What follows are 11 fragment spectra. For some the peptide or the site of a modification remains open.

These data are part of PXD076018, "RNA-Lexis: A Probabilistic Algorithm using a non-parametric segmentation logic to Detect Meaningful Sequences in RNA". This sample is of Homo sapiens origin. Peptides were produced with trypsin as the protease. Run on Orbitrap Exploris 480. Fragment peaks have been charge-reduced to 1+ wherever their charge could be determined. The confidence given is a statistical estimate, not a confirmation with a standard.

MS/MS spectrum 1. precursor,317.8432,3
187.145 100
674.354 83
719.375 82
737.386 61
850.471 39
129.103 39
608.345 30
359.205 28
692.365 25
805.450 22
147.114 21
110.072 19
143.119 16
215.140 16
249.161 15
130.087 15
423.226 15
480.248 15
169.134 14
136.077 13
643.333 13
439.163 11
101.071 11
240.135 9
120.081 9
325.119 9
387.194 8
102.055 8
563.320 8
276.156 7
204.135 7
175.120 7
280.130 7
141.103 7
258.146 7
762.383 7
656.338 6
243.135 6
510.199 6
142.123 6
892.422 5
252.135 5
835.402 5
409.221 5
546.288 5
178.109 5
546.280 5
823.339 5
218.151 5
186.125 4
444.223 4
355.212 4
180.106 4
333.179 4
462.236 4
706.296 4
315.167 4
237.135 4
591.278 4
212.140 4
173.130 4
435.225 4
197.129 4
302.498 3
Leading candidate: TIEKFE(+57.02)K
Reliability: 0.50
Other candidates: TIEK(+57.02)FEK - 0.20; something unlisted - 0.30
The fragments leave the site open.
Observed mass: 950.508 Da
Ions assigned under the best match: 147.114 is y1 +K, 333.179 is y2 +E(+57.02), 480.248 is y3 +F, 608.345 is y4 +K, 737.386 is y5 +E, 850.471 is y6 +I, 215.140 is b2 +TI, 129.103 is y1-H2O, 130.087 is y1-NH3, 315.167 is y2-H2O, 462.236 is y3-H2O, 719.375 is y5-H2O, 197.129 is b2-H2O, 187.145 is a2, 240.135 is int. EK-H2O, 243.135 is int. IE, 258.146 is int. EK, 591.278 is int. EKFE(+57.02), 102.055 is Imm-E, 120.081 is Imm-F

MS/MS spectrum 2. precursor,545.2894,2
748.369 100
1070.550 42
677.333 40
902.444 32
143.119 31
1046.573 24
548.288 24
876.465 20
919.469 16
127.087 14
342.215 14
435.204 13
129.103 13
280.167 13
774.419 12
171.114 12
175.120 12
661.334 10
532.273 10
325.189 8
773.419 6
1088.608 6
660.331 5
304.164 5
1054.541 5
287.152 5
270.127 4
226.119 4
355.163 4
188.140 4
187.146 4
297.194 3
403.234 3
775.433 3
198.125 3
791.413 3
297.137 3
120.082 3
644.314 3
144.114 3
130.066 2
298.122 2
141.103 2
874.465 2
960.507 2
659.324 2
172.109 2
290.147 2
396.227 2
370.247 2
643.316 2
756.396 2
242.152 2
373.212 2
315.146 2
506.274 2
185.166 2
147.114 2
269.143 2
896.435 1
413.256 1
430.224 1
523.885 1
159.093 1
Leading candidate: GLK(+43.01)AELMER
Reliability: 0.90
Theoretical neutral mass: 1088.5648 Da
Precursor mass error: -0.5 ppm
Matched intensity: 54%
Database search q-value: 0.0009
Taxon: Homo sapiens
Observed mass: 1088.564 Da
Residues whose order the peaks leave open: G1-L2
Ions assigned: 175.120 is y1 +R, 304.164 is y2 +E, 435.204 is y3 +M, 548.288 is y4 +L, 677.333 is y5 +E, 748.369 is y6 +A, 919.469 is y7 +K(+43.01), 171.114 is b2 +GL, 342.215 is b3 +K(+43.01), 413.256 is b4 +A, 659.324 is y5-H2O, 902.444 is y7-NH3, 325.189 is b3-NH3, 396.227 is b4-NH3, 198.125 is b4-H2O^2+, 143.119 is a2

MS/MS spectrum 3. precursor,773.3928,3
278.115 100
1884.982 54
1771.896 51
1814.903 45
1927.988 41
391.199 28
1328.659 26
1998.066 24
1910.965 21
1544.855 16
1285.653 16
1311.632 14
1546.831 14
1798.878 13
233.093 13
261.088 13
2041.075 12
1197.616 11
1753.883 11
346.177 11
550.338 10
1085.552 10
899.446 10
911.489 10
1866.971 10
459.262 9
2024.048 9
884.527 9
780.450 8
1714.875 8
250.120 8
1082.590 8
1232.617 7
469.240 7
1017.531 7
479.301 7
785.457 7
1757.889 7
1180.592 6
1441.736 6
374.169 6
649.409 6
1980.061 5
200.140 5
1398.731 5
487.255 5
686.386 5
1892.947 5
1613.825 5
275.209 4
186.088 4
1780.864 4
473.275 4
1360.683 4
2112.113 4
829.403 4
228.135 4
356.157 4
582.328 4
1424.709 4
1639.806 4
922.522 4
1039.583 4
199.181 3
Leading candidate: YNILGTNTIMDK(+43.01)MMVAGFKK
Reliability: 0.90
Theoretical neutral mass: 2317.1633 Da
Precursor mass error: -2.9 ppm
Matched intensity: 54%
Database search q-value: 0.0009
Taxon: Homo sapiens
Observed mass: 2317.157 Da
Residues whose order the peaks leave open: Y1-N2, T6-T8, G17-F18
Ions assigned: 275.209 is y2 +KK, 479.301 is y4 +GF, 550.338 is y5 +A, 649.409 is y6 +V, 780.450 is y7 +M, 911.489 is y8 +M, 1082.590 is y9 +K(+43.01), 1197.616 is y10 +D, 1328.659 is y11 +M, 1441.736 is y12 +I, 1757.889 is y15 +TNT, 1814.903 is y16 +G, 1927.988 is y17 +L, 2041.075 is y18 +I, 278.115 is b2 +YN, 391.199 is b3 +I, 1180.592 is y10-NH3, 1311.632 is y11-NH3, 1424.709 is y12-NH3, 1639.806 is y14-NH3, 899.446 is y16-NH3^2+, 1910.965 is y17-NH3, 2024.048 is y18-NH3, 261.088 is b2-NH3, 374.169 is b3-NH3, 487.255 is b4-NH3, 250.120 is a2, 200.140 is int. NI-CO, 228.135 is int. NI

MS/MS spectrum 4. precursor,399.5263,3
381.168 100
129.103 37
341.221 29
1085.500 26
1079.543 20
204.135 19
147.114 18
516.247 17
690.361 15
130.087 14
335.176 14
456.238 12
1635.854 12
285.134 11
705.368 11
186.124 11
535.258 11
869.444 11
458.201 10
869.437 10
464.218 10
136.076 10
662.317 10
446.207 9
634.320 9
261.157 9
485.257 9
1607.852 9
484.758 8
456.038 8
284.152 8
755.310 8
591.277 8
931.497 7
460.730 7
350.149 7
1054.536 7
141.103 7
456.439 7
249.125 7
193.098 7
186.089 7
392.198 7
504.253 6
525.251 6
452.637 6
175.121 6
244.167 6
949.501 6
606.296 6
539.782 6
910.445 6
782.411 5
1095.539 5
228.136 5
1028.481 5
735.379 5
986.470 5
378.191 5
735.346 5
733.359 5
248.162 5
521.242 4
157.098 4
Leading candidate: FEK(+57.02)EAAEMGK
Reliability: 0.65
Other candidates: something unlisted - 0.35
Observed mass: 1195.557 Da
Ions assigned: 147.114 is y1 +K, 204.135 is y2 +G, 335.176 is y3 +M, 464.218 is y4 +E, 535.258 is y5 +A, 606.296 is y6 +A, 735.346 is y7 +E, 460.730 is y8^2+ +K(+57.02), 525.251 is y9^2+ +E, 591.277 is b4, 662.317 is b5 +A, 733.359 is b6 +A, 129.103 is y1-H2O, 130.087 is y1-NH3, 186.124 is y2-H2O, 446.207 is y4-H2O, 516.247 is y9-H2O^2+, 249.125 is a2, 634.320 is a5

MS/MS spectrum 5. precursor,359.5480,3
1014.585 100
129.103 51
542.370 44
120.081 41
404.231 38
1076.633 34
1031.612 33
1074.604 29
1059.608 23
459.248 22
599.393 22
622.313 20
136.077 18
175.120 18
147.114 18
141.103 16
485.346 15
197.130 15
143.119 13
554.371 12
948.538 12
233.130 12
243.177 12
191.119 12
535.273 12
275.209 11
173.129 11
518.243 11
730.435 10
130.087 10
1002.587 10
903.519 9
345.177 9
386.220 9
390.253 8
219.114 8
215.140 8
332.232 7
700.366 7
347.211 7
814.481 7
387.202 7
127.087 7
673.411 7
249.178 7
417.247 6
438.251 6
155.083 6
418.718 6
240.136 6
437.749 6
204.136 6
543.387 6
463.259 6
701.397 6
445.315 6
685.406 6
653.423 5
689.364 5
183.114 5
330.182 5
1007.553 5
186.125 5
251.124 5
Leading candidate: (+57.02)-KAFMGPLKK
Reliability: 0.40
Other candidates: K(+57.02)AFMGPLKK - 0.25; something unlisted - 0.35
The fragments leave the site open.
Observed mass: 1075.622 Da
Ions assigned under the best match: 147.114 is y1 +K, 275.209 is y2 +K, 485.346 is y4 +PL, 243.177 is y4^2+, 542.370 is y5 +G, 673.411 is y6 +M, 186.125 is b1 +(+57.02)-K, 404.231 is b3 +AF, 535.273 is b4 +M, 345.177 is b6^2+ +GP, 129.103 is y1-H2O, 130.087 is y1-NH3, 437.749 is y8-NH3^2+, 240.136 is b2-NH3, 386.220 is b3-H2O, 387.202 is b3-NH3, 518.243 is b4-NH3, 1076.633 is p, 120.081 is Imm-F, 438.251 is y8-NH3^2+ M+1

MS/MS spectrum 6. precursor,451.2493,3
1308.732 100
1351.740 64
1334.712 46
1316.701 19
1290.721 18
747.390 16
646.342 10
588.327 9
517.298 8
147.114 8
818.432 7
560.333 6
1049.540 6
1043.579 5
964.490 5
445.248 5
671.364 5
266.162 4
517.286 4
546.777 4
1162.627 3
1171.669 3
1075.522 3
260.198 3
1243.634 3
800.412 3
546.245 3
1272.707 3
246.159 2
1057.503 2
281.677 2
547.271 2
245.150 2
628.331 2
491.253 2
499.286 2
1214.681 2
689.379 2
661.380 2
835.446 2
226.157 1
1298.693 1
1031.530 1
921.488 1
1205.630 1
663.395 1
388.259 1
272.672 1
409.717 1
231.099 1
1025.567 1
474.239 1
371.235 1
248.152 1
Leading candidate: (+43.01)-HKPKATEEQLK
Reliability: 0.50
Other candidates: HKPK(+43.01)ATEEQLK - 0.25; HK(+43.01)PKATEEQLK - 0.15
The fragments leave the site open.
Taxon: Bos taurus
Observed mass: 1350.726 Da
Ions assigned under the best match: 147.114 is y1 +K, 260.198 is y2 +L, 388.259 is y3 +Q, 517.298 is y4 +E, 646.342 is y5 +E, 747.390 is y6 +T, 818.432 is y7 +A, 409.717 is y7^2+, 1043.579 is y9 +PK, 1171.669 is y10 +K, 835.446 is b7, 964.490 is b8 +E, 546.777 is b9^2+ +Q, 1205.630 is b10 +L, 371.235 is y3-NH3, 499.286 is y4-H2O, 628.331 is y5-H2O, 800.412 is y7-H2O, 1025.567 is y9-H2O, 517.286 is b4-NH3, 588.327 is b5-NH3, 689.379 is b6-NH3, 474.239 is b8-NH3^2+, 1075.522 is b9-NH3, 445.248 is p-H2O^3+, 1351.740 is p

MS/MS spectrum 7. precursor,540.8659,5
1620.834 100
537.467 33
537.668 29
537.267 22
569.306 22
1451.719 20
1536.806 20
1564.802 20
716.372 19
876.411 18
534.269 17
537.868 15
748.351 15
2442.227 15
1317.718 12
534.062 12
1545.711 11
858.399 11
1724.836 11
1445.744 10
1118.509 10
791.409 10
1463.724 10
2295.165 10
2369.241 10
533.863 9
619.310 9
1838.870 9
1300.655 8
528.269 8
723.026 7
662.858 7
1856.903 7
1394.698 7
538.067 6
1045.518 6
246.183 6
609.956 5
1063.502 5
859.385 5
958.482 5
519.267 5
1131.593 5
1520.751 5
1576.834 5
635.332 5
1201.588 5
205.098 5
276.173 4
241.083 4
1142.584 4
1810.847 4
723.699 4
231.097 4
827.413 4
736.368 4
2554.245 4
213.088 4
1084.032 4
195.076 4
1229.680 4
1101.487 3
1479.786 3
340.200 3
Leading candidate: EEFKPNKPK(+57.02)PC(+57.02)GLC(+57.02)NQFGHEVK
Reliability: 0.40
Other candidates: EEFKPNK(+57.02)PKPC(+57.02)GLC(+57.02)NQFGHEVK - 0.25; something unlisted - 0.35
The fragments leave the site open.
Observed mass: 2699.293 Da
Ions assigned under the best match: 246.183 is y2 +VK, 569.306 is y5 +GHE, 716.372 is y6 +F, 958.482 is y8 +NQ, 1118.509 is y9 +C(+57.02), 1545.711 is y13, 609.956 is y15^3+ +PK(+57.02), 1084.032 is y18^2+ +PNK, 723.026 is y18^3+, 2295.165 is y19 +K, 2442.227 is y20 +F, 528.269 is b13^3+, 1856.903 is b15 +C(+57.02)N, 2554.245 is b21, 827.413 is y7-NH3, 1101.487 is y9-NH3, 1810.847 is y15-NH3, 241.083 is b2-H2O, 1394.698 is b11-H2O, 1451.719 is b12-H2O, 1564.802 is b13-H2O, 1724.836 is b14-H2O, 1838.870 is b15-H2O, 231.097 is a2, 537.267 is p-H2O^5+, 537.467 is p-NH3^5+, 205.098 is int. FG, 276.173 is int. FK, 340.200 is int. KPN, 537.668 is p-NH3^5+ M+1, 537.868 is p-NH3^5+ M+2, 538.067 is p-NH3^5+ M+3

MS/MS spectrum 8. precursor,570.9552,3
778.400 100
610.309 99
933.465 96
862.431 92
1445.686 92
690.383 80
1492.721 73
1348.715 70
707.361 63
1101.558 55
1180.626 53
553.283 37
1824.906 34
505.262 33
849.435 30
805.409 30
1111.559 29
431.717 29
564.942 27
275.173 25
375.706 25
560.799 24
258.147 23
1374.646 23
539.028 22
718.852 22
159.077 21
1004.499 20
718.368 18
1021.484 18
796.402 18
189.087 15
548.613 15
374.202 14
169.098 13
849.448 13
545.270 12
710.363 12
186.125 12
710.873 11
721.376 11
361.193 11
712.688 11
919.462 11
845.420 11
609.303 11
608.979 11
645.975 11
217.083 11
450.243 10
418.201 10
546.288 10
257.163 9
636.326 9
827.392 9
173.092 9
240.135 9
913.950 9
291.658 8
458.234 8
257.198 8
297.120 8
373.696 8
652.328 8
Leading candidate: GGGGRPGAPAAGDGKTEQK
Reliability: 0.90
Theoretical neutral mass: 1709.8445 Da
Precursor mass error: -0.4 ppm
Matched intensity: 50%
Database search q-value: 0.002
Taxon: Homo sapiens
Observed mass: 1709.844 Da
Residues whose order the peaks leave open: G1-A8, G14-K15, T16-E17, Q18-K19
Ions assigned: 275.173 is y2 +QK, 505.262 is y4 +TE, 690.383 is y6 +GK, 805.409 is y7 +D, 862.431 is y8 +G, 431.717 is y8^2+, 933.465 is y9 +A, 1004.499 is y10 +A, 1101.558 is y11 +P, 610.309 is b8, 707.361 is b9 +P, 778.400 is b10 +A, 849.435 is b11 +A, 1021.484 is b13 +GD, 718.852 is b17^2+, 257.163 is y2-H2O, 258.147 is y2-NH3, 458.234 is y9-H2O^2+, 169.098 is int. AP, 186.125 is int. GK, 240.135 is int. APA

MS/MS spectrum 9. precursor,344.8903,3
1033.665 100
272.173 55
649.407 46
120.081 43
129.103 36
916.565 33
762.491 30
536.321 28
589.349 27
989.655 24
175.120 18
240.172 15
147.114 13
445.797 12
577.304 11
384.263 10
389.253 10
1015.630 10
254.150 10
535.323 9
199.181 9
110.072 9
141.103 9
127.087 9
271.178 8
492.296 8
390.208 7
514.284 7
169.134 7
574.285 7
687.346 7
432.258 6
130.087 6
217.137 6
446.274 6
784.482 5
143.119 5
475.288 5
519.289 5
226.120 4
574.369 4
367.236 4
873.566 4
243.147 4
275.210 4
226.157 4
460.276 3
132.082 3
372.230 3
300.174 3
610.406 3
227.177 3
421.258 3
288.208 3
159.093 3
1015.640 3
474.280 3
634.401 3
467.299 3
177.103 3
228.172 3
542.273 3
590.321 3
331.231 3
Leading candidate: (+43.01)-VKILFNKK
Reliability: 0.60
Other candidates: VK(+43.01)ILFNKK - 0.30
The fragments leave the site open.
Taxon: Homo sapiens
Observed mass: 1031.649 Da
Ions assigned under the best match: 147.114 is y1 +K, 275.210 is y2 +K, 389.253 is y3 +N, 536.321 is y4 +F, 649.407 is y5 +L, 762.491 is y6 +I, 445.797 is y7^2+ +K, 271.178 is b2 +(+43.01)-VK, 384.263 is b3 +I, 129.103 is y1-H2O, 130.087 is y1-NH3, 372.230 is y3-NH3, 873.566 is y7-NH3, 254.150 is b2-NH3, 127.087 is b2-H2O^2+, 367.236 is b3-NH3, 240.172 is b4-H2O^2+, 120.081 is Imm-F

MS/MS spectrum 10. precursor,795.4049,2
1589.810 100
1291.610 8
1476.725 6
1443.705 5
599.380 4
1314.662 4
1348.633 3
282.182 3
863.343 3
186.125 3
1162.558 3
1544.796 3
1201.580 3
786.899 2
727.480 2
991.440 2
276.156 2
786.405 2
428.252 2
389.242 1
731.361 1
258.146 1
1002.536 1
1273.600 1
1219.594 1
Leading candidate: LK(+57.02)EC(+57.02)C(+57.02)DKPLLEK
Reliability: 0.65
Other candidates: (+57.02)-LKEC(+57.02)C(+57.02)DKPLLEK - 0.10; something unlisted - 0.25
The fragments leave the site open.
Observed mass: 1588.795 Da
Ions assigned under the best match: 276.156 is y2 +EK, 389.242 is y3 +L, 599.380 is y5 +PL, 727.480 is y6 +K, 1002.536 is y8 +C(+57.02)D, 1162.558 is y9 +C(+57.02), 1291.610 is y10 +E, 1476.725 is y11 +K(+57.02), 428.252 is b3 +LK(+57.02)E, 863.343 is b6 +C(+57.02)C(+57.02)D, 991.440 is b7 +K, 1201.580 is b9 +PL, 1314.662 is b10 +L, 1443.705 is b11 +E, 258.146 is y2-H2O, 1273.600 is y10-H2O, 282.182 is b2-NH3, 786.405 is p-H2O^2+, 786.899 is p-NH3^2+, 1589.810 is p

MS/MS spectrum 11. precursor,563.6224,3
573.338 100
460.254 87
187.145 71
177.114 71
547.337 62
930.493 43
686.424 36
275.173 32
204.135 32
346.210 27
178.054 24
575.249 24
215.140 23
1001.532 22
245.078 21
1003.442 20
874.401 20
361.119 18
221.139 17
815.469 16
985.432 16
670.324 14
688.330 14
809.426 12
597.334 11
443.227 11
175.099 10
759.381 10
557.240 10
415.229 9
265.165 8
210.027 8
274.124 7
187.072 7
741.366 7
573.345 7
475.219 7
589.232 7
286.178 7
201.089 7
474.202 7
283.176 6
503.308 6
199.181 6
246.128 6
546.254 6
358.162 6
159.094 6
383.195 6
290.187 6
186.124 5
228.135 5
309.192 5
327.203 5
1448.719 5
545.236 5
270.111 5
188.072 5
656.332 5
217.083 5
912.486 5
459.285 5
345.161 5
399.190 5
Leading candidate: no peptide assigned
Observed mass: 1687.845 Da